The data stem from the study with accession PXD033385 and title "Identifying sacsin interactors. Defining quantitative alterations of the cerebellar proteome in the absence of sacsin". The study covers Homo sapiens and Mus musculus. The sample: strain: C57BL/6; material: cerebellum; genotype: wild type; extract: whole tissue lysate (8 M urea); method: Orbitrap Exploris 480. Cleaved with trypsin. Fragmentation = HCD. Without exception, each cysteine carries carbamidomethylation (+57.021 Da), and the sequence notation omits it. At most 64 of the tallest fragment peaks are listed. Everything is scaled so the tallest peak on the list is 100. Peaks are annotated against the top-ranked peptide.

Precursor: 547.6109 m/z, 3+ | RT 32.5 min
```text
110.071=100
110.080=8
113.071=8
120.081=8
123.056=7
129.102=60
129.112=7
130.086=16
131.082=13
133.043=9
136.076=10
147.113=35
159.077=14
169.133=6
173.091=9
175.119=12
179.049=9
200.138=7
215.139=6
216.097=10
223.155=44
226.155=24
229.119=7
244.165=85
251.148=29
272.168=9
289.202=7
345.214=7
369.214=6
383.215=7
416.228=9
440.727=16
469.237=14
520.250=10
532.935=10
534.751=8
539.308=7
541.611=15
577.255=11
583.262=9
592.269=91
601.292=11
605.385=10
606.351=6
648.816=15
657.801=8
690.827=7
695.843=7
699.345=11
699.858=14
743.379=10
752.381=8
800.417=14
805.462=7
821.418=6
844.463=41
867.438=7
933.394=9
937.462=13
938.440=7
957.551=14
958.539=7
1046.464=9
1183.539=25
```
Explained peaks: y1 +K at 147.113 | y2 +P at 244.165 | y3 +T at 345.214 | y12++ at 695.843 | y13++ +I at 752.381 | b2 +HI at 251.148 | b5 +RVV at 605.385 | b6++ +C at 383.215 | b7++ +D at 440.727 | b8 +G at 937.462 | b8++ at 469.237 | b9++ +M at 534.751 | b10 +D at 1183.539 | b10++ at 592.269 | b11++ +L at 648.816 | b12++ +T at 699.345 | y1-H2O at 129.102 | y1-NH3 at 130.086 | y2-H2O at 226.155 | y7-H2O at 743.379 | b10-H2O++ at 583.262 | b12-NH3++ at 690.827 | a2 at 223.155 | prec-H2O+++ at 541.611 | LT internal at 215.139 | DL internal at 229.119 | immonium H at 110.071 | immonium R at 129.112 | immonium C(cam) at 133.043
Best match: HIRVVCDGMDLTPK
Certainty: 99%
Other possibilities: -
Elemental formula: C69H117N21O21S2
Calculated mass: 1639.8174 Da
Precursor mass error: -4.0 ppm
Explained intensity: 66%
Bond coverage: 11 of 13
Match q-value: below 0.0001
Order not fixed by the main ion series: R3-V5